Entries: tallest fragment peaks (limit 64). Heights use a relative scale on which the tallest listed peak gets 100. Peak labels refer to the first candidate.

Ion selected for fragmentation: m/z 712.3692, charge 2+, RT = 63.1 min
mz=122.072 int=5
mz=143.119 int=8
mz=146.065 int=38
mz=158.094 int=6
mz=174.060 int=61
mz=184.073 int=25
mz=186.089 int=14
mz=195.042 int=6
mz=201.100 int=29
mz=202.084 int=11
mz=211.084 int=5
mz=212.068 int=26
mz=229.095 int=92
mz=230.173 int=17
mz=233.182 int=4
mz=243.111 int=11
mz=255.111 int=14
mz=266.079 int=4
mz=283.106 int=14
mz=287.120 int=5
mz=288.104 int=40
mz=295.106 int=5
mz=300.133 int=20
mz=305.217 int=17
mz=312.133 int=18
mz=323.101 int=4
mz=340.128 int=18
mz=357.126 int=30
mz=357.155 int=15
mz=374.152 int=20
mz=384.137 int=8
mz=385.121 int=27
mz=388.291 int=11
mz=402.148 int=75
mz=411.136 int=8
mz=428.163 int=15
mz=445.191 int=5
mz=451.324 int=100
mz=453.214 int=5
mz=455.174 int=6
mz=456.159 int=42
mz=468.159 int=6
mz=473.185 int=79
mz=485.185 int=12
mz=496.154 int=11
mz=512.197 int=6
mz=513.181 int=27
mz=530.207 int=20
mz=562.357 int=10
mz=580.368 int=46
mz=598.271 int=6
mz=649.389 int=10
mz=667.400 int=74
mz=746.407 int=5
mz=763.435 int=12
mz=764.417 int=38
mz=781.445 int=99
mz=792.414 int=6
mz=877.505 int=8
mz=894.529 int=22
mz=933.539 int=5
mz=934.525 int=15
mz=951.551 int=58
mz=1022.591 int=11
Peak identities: 451.324 y1 +K[TMTpro], 580.368 y2 +E, 667.400 y3 +S, 781.445 y4 +N, 894.529 y5 +L, 951.551 y6 +G, 1022.591 y7 +A, 174.060 b1 +[Acetyl]-M, 288.104 b2 +N, 402.148 b3 +N, 473.185 b4 +A, 530.207 b5 +G, 562.357 y2-H2O, 649.389 y3-H2O, 763.435 y4-H2O, 764.417 y4-NH3, 877.505 y5-NH3, 933.539 y6-H2O, 934.525 y6-NH3, 384.137 b3-H2O, 385.121 b3-NH3, 455.174 b4-H2O, 456.159 b4-NH3, 512.197 b5-H2O, 513.181 b5-NH3, 146.065 a1, 374.152 a3, 445.191 a4, 158.094 internal NA-CO, 184.073 internal NS-H2O, 186.089 internal NA, 201.100 internal NN-CO, 202.084 internal NS, 229.095 internal NN, 243.111 internal NAG, 300.133 internal NNA, 357.155 internal NNAG, 305.217 cleaved tag
Leading candidate: [Acetyl]-MNNAGLNSEK[TMTpro]
ID confidence: confident, 99%
Error: +9.9 ppm | Bond coverage: 9 of 9 | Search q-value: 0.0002 | Protein match: Bleomycin hydrolase (Blmh, Q8R016) | Residues: 1-10 | Organism: Mus musculus | Observed mass: 1422.724 Da

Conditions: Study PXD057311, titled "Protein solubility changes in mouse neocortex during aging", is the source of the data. The specimen is from Mus musculus. Conditions of this sample: run type: fraction series; material: neocortex; fraction: basic pH fraction 42. Protease for the digest: trypsin. Note that the data were acquired on Orbitrap Exploris 480 with HCD fragmentation.